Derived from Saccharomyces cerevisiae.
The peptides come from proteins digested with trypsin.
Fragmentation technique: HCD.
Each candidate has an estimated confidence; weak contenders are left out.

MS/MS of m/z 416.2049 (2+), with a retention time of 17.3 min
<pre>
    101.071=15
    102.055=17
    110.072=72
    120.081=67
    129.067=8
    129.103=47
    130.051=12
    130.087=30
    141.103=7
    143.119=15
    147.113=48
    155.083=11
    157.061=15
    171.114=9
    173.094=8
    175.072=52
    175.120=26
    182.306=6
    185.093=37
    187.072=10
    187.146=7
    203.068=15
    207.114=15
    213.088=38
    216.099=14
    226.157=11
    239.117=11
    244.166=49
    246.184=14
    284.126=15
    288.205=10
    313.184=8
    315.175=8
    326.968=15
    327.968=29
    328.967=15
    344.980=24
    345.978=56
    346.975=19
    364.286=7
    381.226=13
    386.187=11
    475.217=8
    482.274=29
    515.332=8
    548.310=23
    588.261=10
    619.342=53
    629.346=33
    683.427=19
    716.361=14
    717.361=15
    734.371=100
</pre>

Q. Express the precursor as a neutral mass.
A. The expression (m/z − 1.00728) × 2 evaluates to 830.395 Da.

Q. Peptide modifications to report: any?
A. No modification to report.

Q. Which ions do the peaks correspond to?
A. y1 (147.113), y2 (244.166), y3 (381.226), y4 (482.274), y5 (629.346), y5^2+ (315.175), b2 (203.068), y1-H2O (129.103), y1-NH3 (130.087), y2-H2O (226.157), a2 (175.072), internal FTH (386.187), immonium H (110.072), immonium F (120.081)

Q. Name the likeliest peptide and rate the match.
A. DSFTHPK
Assignment confidence: 99%
Runners-up: none

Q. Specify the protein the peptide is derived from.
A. Phenylalanine--tRNA ligase, mitochondrial (MSF1, P08425), residues 419 to 425.